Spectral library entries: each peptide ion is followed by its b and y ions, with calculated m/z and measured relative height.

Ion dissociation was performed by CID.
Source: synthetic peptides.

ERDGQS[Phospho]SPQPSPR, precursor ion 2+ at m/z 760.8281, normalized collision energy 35
272.172 -> 27 [y2]
286.151 -> 8 [b2]
341.188 -> 1 [y6++]
359.204 -> 5 [y3]
377.132 -> 2 [b6++]
384.704 -> 4 [y7++]
401.178 -> 42 [b3]
456.257 -> 81 [y4]
458.199 -> 4 [b4]
560.743 -> 3 [y10++]
584.315 -> 8 [y5]
586.258 -> 13 [b5]
673.772 -> 6 [b12++]
681.368 -> 100 [y6]
696.307 -> 68 [y12++]
768.400 -> 88 [y7]
840.288 -> 3 [b7]
935.398 -> 7 [y8]
937.341 -> 3 [b8]
1063.457 -> 1 [y9]
1065.400 -> 19 [b9]
1120.478 -> 36 [y10]
1235.505 -> 10 [y11]
1249.484 -> 8 [b11]
1346.537 -> 5 [b12]

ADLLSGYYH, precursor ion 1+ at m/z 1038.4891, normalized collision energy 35
319.140 -> 8 [y2]
413.239 -> 4 [b4]
482.203 -> 7 [y3]
539.225 -> 19 [y4]
557.293 -> 3 [b6]
626.257 -> 27 [y5]
720.356 -> 25 [b7]
739.341 -> 14 [y6]
852.425 -> 100 [y7]
883.420 -> 38 [b8]
967.452 -> 8 [y8]

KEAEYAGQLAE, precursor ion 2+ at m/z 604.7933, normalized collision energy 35
219.098 -> 9 [y2]
258.145 -> 7 [b2]
311.148 -> 6 [b5++]
329.182 -> 19 [b3]
332.182 -> 29 [y3]
346.666 -> 4 [b6++]
375.177 -> 2 [b7++]
439.206 -> 13 [b8++]
458.225 -> 79 [b4]
460.240 -> 18 [y4]
495.748 -> 32 [b9++]
517.262 -> 81 [y5]
531.267 -> 12 [b10++]
588.299 -> 65 [y6]
621.288 -> 80 [b5]
692.325 -> 100 [b6]
749.346 -> 22 [b7]
751.362 -> 47 [y7]
877.405 -> 94 [b8]
880.405 -> 13 [y8]
951.442 -> 7 [y9]
990.489 -> 16 [b9]

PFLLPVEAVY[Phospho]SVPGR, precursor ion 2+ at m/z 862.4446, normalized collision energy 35
245.128 -> 2 [b2]
329.193 -> 13 [y3]
358.213 -> 19 [b3]
428.262 -> 2 [y4]
471.297 -> 15 [b4]
515.294 -> 3 [y5]
568.349 -> 1 [b5]
627.300 -> 3 [y11++]
667.418 -> 3 [b6]
683.842 -> 5 [y12++]
740.384 -> 1 [y13++]
758.323 -> 9 [y6]
796.460 -> 5 [b7]
813.918 -> 3 [y14++]
928.429 -> 11 [y8]
966.566 -> 5 [b9]
1057.471 -> 6 [y9]
1156.540 -> 3 [y10]
1209.596 -> 3 [b10]
1253.593 -> 100 [y11]
1296.628 -> 2 [b11]
1366.677 -> 10 [y12]
1395.696 -> 8 [b12]
1479.761 -> 3 [y13]

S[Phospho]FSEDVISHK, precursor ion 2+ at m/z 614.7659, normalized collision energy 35
284.172 -> 14 [y2]
315.074 -> 21 [b2]
349.695 -> 1 [y6++]
371.204 -> 97 [y3]
402.106 -> 11 [b3]
414.217 -> 6 [y7++]
457.733 -> 75 [y8++]
484.288 -> 56 [y4]
531.149 -> 100 [b4]
541.713 -> 10 [b9++]
583.356 -> 53 [y5]
646.176 -> 7 [b5]
698.383 -> 54 [y6]
745.244 -> 6 [b6]
827.426 -> 41 [y7]
858.328 -> 3 [b7]
914.458 -> 43 [y8]
945.360 -> 2 [b8]
1082.419 -> 11 [b9]

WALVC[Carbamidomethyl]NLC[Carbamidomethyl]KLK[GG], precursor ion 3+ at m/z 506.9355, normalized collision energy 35
251.671 -> 1 [y3++]
258.124 -> 21 [b2]
261.156 -> 27 [y1]
331.686 -> 11 [y4++]
371.208 -> 11 [b3]
374.240 -> 14 [y2]
388.228 -> 13 [y5++]
445.250 -> 8 [y6++]
470.276 -> 12 [b4]
502.335 -> 3 [y3]
525.265 -> 14 [y7++]
573.283 -> 3 [b9++]
574.799 -> 35 [y8++]
630.307 -> 15 [b5]
631.341 -> 76 [y9++]
662.365 -> 100 [y4]
666.860 -> 21 [y10++]
744.350 -> 38 [b6]
775.449 -> 8 [y5]
857.434 -> 3 [b7]
889.492 -> 4 [y6]
1017.464 -> 2 [b8]

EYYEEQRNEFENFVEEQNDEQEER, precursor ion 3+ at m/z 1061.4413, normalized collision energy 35
403.170 -> 3 [y6++]
433.204 -> 11 [y3]
561.263 -> 14 [y4]
585.219 -> 3 [b4]
588.742 -> 6 [y9++]
621.257 -> 3 [b9++]
653.263 -> 8 [y10++]
690.305 -> 22 [y5]
694.791 -> 8 [b10++]
702.797 -> 14 [y11++]
714.262 -> 8 [b5]
759.313 -> 11 [b11++]
776.332 -> 11 [y12++]
805.332 -> 42 [y6]
816.334 -> 39 [b12++]
833.353 -> 25 [y13++]
842.320 -> 11 [b6]
889.868 -> 100 [b13++]
897.874 -> 17 [y14++]
919.375 -> 53 [y7]
939.402 -> 58 [b14++]
971.409 -> 14 [y15++]
998.421 -> 25 [b7]
1003.924 -> 47 [b15++]
1035.930 -> 11 [y16++]
1047.434 -> 44 [y8]
1068.445 -> 6 [b16++]
1092.951 -> 6 [y17++]
1112.464 -> 11 [b8]
1132.474 -> 17 [b17++]
1171.002 -> 8 [y18++]
1176.476 -> 56 [y9]
1189.496 -> 28 [b18++]
1235.031 -> 11 [y19++]
1241.507 -> 22 [b9]
1247.009 -> 6 [b19++]
1299.552 -> 8 [y20++]
1305.519 -> 86 [y10]
1311.531 -> 19 [b20++]
1364.074 -> 8 [y21++]
1375.560 -> 25 [b21++]
1388.575 -> 25 [b10]
1404.587 -> 31 [y11]
1440.081 -> 11 [b22++]
1445.605 -> 8 [y22++]
1504.602 -> 17 [b23++]
1517.618 -> 19 [b11]
1551.656 -> 6 [y12]
1631.661 -> 6 [b12]
1778.729 -> 8 [b13]
1877.798 -> 8 [b14]